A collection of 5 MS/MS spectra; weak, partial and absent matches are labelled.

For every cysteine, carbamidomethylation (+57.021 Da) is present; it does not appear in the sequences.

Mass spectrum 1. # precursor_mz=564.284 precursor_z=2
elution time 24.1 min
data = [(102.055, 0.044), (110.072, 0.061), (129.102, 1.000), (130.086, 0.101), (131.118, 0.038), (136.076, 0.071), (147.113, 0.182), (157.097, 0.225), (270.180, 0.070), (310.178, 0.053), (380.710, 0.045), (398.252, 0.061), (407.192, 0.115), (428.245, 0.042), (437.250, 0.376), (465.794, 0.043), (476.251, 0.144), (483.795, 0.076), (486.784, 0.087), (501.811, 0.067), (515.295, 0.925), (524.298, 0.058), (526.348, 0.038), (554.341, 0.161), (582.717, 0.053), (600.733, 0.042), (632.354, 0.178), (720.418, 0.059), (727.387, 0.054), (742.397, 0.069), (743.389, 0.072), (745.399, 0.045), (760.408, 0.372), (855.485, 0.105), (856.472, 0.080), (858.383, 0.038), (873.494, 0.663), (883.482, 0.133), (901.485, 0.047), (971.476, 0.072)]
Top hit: GVLQRPS(ph)YK
Estimated probability: 99%
Matched intensity: 82% | Protein: Segment polarity protein dishevelled homolog DVL-3 (DVL3, Q92997) | Protein's organism: Homo sapiens | Neutral mass: 1126.553 Da
What each peak is: 129.10 = a2, 515.30 = precursor-98^2, 873.49 = y7-98, 437.25 = y7-98^2, 760.41 = y6-98, 157.10 = b2, 147.11 = y1, 632.35 = y5-98, 554.34 = b5, 476.25 = y4-98, 883.48 = b8-98, 130.09 = y1-17, 486.78 = y8-98^2, 971.48 = y7, 136.08 = imm Y, 270.18 = b3, 398.25 = internal LQR, 720.42 = b7-98, 310.18 = y2, 380.71 = y6-98^2, 526.35 = a5, 858.38 = y6

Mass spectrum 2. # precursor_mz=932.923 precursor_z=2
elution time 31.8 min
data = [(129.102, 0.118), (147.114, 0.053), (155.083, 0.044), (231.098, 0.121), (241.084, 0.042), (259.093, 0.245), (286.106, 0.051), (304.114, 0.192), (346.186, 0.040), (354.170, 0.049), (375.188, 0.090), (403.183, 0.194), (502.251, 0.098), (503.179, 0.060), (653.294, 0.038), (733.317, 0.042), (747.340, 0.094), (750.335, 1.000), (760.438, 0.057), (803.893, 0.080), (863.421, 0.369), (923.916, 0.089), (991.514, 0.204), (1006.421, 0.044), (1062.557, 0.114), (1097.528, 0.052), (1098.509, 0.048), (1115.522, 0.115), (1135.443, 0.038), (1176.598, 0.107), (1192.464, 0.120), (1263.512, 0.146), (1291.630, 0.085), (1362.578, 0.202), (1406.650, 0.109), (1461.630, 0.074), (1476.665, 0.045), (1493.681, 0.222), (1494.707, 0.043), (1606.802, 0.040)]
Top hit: EEISDDNAKLPCFNGR
Estimated probability: 99%
Matched intensity: 64% | Protein: Segment polarity protein dishevelled homolog DVL-3 (DVL3, Q92997) | Protein's organism: Homo sapiens | Neutral mass: 1863.831 Da
What each peak is: 750.34 = y6, 863.42 = y7, 259.09 = b2, 1493.68 = y13, 991.51 = y8, 231.10 = a2, 1115.52 = b10, 1062.56 = y9, 1406.65 = y12, 1176.60 = y10, 747.34 = y13^2, 923.92 = precursor-18^2, 1291.63 = y11, 803.89 = y14^2, 354.17 = b3-18, 1476.67 = y13-17, 241.08 = b2-18, 733.32 = y6-17, 346.19 = y3

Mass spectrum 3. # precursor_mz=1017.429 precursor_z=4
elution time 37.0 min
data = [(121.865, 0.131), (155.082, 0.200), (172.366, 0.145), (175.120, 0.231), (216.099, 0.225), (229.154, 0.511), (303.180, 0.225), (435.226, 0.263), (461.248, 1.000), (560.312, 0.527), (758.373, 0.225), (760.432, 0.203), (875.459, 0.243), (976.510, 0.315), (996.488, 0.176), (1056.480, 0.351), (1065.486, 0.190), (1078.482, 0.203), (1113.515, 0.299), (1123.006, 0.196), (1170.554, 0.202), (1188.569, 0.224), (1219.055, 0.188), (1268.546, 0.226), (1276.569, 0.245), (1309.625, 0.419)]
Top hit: TGGIGDSRPPSFHPHAGGGS(ph)QENLDNDT(ph)ETDSLVSAQR
Estimated probability: 55%
Competing matches: TGGIGDS(ph)RPPSFHPHAGGGSQENLDNDT(ph)ETDSLVSAQR (10%); TGGIGDSRPPS(ph)FHPHAGGGSQENLDNDT(ph)ETDSLVSAQR (10%)
Neutral mass: 4065.687 Da
What each peak is, assuming the first: 461.25 = y4, 560.31 = y5, 1309.63 = b13, 1056.48 = b22-98^2, 976.51 = y9, 1113.52 = b23-98^2, 1276.57 = b25^2, 875.46 = y8, 175.12 = y1, 1268.55 = y11-18, 216.10 = b3, 303.18 = y2, 1188.57 = y11-98, 760.43 = y7, 1219.06 = b24^2

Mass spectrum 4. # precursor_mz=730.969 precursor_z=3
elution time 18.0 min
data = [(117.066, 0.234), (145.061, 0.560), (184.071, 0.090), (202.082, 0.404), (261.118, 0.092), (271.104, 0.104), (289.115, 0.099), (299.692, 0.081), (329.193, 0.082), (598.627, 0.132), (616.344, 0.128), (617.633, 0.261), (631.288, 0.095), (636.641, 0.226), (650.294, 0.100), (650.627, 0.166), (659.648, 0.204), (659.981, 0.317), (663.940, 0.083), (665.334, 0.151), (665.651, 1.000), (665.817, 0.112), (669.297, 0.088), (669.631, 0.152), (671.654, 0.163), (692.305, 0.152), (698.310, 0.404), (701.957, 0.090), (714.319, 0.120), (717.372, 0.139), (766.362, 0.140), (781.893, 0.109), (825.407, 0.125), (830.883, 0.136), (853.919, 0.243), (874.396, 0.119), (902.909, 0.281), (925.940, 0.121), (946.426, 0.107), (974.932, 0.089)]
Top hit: SGGSGSESDHTTRS(ph)S(ph)LRGPR
Estimated probability: 30%
Competing matches: SGGSGSESDHT(ph)TRSS(ph)LRGPR (15%); SGGSGSESDHTT(ph)RSS(ph)LRGPR (15%); SGGSGSESDHT(ph)TRS(ph)SLRGPR (10%)
Neutral mass: 2189.885 Da
What each peak is, assuming the first: 145.06 = b2, 202.08 = b3, 698.31 = precursor-98^3, 902.91 = y16-98^2, 117.07 = a2, 665.33 = y11-98^2, 766.36 = y13-98^2, 830.88 = y14-98^2, 714.32 = y11^2, 874.40 = y15-98^2, 946.43 = y17-98^2, 271.10 = b4-18, 289.12 = b4, 261.12 = a4, 184.07 = b3-18, 701.96 = y19^3, 974.93 = y18-98^2, 663.94 = y17^3, 329.19 = y3, 299.69 = y5^2

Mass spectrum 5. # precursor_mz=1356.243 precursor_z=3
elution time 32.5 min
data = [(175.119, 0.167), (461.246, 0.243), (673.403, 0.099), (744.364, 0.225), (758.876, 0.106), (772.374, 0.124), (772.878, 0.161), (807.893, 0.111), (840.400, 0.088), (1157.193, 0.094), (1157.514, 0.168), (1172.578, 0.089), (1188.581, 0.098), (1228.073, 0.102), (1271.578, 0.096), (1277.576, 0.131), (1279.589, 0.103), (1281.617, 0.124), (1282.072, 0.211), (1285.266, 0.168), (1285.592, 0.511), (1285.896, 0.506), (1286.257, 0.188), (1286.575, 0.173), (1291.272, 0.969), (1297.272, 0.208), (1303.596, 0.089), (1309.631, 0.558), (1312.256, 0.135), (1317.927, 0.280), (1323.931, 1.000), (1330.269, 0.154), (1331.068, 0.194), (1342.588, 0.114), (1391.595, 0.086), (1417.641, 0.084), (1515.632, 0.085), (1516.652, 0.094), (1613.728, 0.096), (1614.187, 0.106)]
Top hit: TGGIGDSRPPSFHPHAGGGS(ph)QENLDNDTETDS(ph)LVSAQR
Estimated probability: 85%
Matched intensity: 29% | Protein: Segment polarity protein dishevelled homolog DVL-3 (DVL3, Q92997) | Protein's organism: Homo sapiens | Neutral mass: 4065.707 Da
What each peak is: 1309.63 = b13, 461.25 = y4, 744.36 = b8, 1286.58 = y11, 175.12 = y1, 772.88 = b15^2 isotope, 772.37 = b15^2, 807.89 = b16^2, 1614.19 = b31^2, 673.40 = y6, 1188.58 = y11-98, 1172.58 = b12, 840.40 = y7, 1515.63 = y13, 1417.64 = y13-98

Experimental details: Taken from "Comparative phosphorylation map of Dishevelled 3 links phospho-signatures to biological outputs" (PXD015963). Sample origin: Homo sapiens. Peptides were generated by digestion with trypsin. The fragmentation method was HCD, and the measurements were made on LTQ Orbitrap Elite.